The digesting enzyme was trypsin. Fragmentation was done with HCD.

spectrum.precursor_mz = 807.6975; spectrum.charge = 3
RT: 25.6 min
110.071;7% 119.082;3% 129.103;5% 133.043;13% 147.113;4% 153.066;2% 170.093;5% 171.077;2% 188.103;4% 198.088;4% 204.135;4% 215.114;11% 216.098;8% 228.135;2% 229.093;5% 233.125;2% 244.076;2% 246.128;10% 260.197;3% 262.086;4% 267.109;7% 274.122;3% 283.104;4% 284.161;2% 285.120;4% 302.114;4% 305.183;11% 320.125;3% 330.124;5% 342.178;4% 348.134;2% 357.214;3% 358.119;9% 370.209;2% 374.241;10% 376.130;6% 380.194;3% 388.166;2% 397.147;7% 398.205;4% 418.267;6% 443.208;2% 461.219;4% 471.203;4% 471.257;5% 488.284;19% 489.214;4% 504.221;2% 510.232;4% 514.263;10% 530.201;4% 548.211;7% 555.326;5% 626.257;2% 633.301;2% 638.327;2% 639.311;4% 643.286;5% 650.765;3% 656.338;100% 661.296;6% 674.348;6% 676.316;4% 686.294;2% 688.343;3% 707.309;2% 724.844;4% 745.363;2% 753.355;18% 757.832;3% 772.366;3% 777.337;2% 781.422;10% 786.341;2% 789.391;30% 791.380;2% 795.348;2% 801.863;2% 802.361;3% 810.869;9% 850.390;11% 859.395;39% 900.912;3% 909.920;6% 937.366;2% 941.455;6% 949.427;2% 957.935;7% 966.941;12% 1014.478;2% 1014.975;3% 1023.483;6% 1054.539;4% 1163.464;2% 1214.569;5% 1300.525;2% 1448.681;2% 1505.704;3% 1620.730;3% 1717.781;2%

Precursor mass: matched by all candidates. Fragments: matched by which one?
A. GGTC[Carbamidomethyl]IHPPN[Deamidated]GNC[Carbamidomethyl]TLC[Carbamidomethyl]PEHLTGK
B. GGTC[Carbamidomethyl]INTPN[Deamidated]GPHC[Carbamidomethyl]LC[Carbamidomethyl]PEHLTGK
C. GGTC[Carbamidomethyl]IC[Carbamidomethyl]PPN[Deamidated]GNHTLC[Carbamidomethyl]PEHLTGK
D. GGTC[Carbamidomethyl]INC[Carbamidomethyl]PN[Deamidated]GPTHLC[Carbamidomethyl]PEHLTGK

GGTC[Carbamidomethyl]INTPN[Deamidated]GPHC[Carbamidomethyl]LC[Carbamidomethyl]PEHLTGK, listed as B. Matched ions (b and y): 13 for A, 24 for B, 13 for C and 14 for D.

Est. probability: 99%
Peak annotations: y(1) (147.113); y(2) (204.135); y(3) (305.183); y(4) (418.267); y(5) (555.326); y(7) (781.422); y(8) (941.455); y(9) (1054.539); y(10) (1214.569); y(11)(2+) (676.316); y(12) (1448.681); y(12)(2+) (724.844); y(13) (1505.704); y(13)(2+) (753.355); y(14) (1620.730); y(14)(2+) (810.869); y(15) (1717.781); y(15)(2+) (859.395); y(16)(2+) (909.920); y(17)(2+) (966.941); y(18)(2+) (1023.483); b(3) (216.098); b(4) (376.130); b(5) (489.214); y(1)-H2O (129.103); y(14)-H2O(2+) (801.863); y(14)-NH3(2+) (802.361); y(15)-H2O(2+) (850.390); y(16)-H2O(2+) (900.912); y(17)-H2O(2+) (957.935); y(18)-H2O(2+) (1014.478); y(18)-NH3(2+) (1014.975); b(3)-H2O (198.088); b(4)-H2O (358.119); b(5)-H2O (471.203); b(7)-H2O (686.294); a(3) (188.103); a(4) (348.134); a(5) (461.219); int(EHL) (380.194); int(C[Carbamidomethyl]IN) (388.166); int(PN[Deamidated]GPH) (504.221); immonium H (110.071); immonium C(cam) (133.043)